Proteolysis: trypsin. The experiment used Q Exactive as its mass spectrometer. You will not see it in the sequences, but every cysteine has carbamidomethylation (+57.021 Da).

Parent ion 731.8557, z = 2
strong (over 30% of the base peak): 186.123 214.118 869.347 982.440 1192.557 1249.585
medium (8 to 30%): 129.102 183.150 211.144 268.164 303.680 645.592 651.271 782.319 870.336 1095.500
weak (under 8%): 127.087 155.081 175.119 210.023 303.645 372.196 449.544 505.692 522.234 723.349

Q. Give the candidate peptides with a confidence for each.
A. NVGPLISMEEMSR
ID confidence: 0.99

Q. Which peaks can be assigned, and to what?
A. y7 869.347, y11 1249.585, a2 186.123, y8 982.440, b2 214.118, y10 1192.557, internal GPL 268.164, y6 782.319, internal PL-CO 183.150, y5 651.271, internal PL 211.144, y9 1095.500, y4 522.234, parent-NH3(2+) 723.349, internal GP 155.081, y1 175.119, internal GP-CO 127.087

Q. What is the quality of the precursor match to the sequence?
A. Error in ppm: +0.9 (calculated m/z 731.8551).